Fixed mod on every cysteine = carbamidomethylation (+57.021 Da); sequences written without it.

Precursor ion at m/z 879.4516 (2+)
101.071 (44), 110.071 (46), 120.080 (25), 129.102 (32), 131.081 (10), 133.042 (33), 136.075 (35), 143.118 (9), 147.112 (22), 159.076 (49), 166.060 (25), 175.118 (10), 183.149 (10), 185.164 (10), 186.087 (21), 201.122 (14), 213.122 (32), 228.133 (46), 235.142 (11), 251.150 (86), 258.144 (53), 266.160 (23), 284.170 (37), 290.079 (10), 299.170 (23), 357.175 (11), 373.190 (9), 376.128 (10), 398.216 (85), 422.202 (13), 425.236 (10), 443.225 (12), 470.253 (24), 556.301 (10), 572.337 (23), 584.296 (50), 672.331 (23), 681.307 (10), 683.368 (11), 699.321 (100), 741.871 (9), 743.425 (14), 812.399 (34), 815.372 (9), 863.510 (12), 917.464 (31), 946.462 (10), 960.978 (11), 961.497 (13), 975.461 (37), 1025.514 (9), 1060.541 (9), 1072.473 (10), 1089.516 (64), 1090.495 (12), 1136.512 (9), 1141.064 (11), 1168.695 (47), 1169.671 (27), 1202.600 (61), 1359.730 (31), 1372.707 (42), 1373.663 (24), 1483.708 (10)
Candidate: SAVQGLLNYIN(deam)NWHK
Posterior probability: 0.95
Alternatives: -
Modifications: deamidation on N11 | Precursor mass error: -0.6 ppm | Share of listed intensity explained: 54% | Protein match: Izumo sperm-egg fusion protein 4 (IZUMO4, Q1ZYL8)
Fragment annotation:
- 147.112: y1 +K
- 284.170: y2 +H
- 470.253: y3 +W
- 584.296: y4 +N
- 699.321: y5 +N(deam)
- 812.399: y6 +I
- 975.461: y7 +Y
- 1089.516: y8 +N
- 1202.600: y9 +L
- 1372.707: y11 +GL
- 159.076: b2 +SA
- 258.144: b3 +V
- 443.225: b5 +QG
- 556.301: b6 +L
- 129.102: y1-H2O
- 266.160: y2-H2O
- 1072.473: y8-NH3
- 1483.708: y12-NH3
- 131.081: a2
- 186.087: QG internal
- 228.133: VQ internal
- 299.170: AVQ internal
- 101.071: Imm-Q
- 110.071: Imm-H
- 136.075: Imm-Y

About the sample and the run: The sample is from Homo sapiens. Peptides were generated by digestion with trypsin. Ions fragmented via HCD.